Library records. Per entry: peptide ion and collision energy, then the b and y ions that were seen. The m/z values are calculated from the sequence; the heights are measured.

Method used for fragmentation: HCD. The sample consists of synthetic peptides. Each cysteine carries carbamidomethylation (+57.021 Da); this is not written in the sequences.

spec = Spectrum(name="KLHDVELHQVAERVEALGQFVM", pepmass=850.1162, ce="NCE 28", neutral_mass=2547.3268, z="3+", mz_values=[150.058,249.127,494.272,550.796,892.476,927.995,972.526,984.537,1013.047,1077.077,1150.611,1200.145], intensity_values=[14,24,5,10,14,19,5,24,24,100,48,5], assignment=["y1","y2","b4","b9++","b15++","b16++","b8","b17++","b18++","b19++","b20++","b21++"])

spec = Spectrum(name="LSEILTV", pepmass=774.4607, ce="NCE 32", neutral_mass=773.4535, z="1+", mz_values=[201.123,219.134,330.166,332.218,443.250,556.334,657.382], intensity_values=[3,8,100,4,39,4,2], assignment=["b2","y2","b3","y3","b4","b5","b6"])

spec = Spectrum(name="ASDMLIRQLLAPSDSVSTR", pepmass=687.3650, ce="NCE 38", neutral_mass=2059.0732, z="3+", mz_values=[159.076,175.119,274.103,276.167,363.199,405.144,424.709,458.239,460.228,462.267,514.781,518.228,549.299,631.312,664.326,715.392,751.358,771.934,787.413,828.476,848.411,893.996,915.472,919.448,951.509,995.025,1028.556,1032.532,1141.640,1145.616,1212.677], intensity_values=[7,13,19,3,8,4,24,6,1,7,2,7,56,2,25,7,55,10,15,8,100,6,29,35,7,1,29,12,14,1,14], assignment=["b2","y1","b3","y2","y3","b4","y8++","b8++","y9++","y4","b9++","b5","y5","b6","y6","y13++","y7","y14++","b7","y15++","y8","y16++","b8","y9","y17++","y18++","b9","y10","b10","y11","b11"])

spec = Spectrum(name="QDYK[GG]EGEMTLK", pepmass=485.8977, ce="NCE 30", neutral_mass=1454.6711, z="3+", mz_values=[147.113,244.093,260.197,361.245,407.156,492.285,525.268,606.800,621.328,678.349,807.392], intensity_values=[60,14,40,45,12,56,8,7,21,100,47], assignment=["y1","b2","y2","y3","b3","y4","y8++","y9++","y5","y6","y7"])

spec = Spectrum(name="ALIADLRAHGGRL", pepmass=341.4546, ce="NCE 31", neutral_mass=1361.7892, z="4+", mz_values=[132.102,185.128,256.153,270.156,293.847,305.675,345.224,355.869,383.725,402.246,440.267,497.781,533.299,539.305,589.841,610.342], intensity_values=[5,14,4,2,14,2,2,5,47,11,100,41,80,4,8,7], assignment=["y1","b2","y7+++","y5++","y8+++","y6++","y3","y10+++","y7++","y4","y8++","y9++","y10++","y5","y11++","y6"])

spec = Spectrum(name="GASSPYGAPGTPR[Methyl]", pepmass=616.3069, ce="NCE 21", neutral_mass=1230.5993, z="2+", mz_values=[129.066,216.098,286.187,303.130,400.183,465.246,508.762,541.309,552.278,563.246,612.346,620.267,669.368,691.305,832.431,929.484,946.427,1016.516], intensity_values=[2,3,7,12,2,100,23,60,11,7,9,2,18,26,8,53,5,2], assignment=["b2","b3","y2","b4","b5","y9++","y10++","y5","y11++","b6","y6","b7","y7","b8","y8","y9","b11","y10"])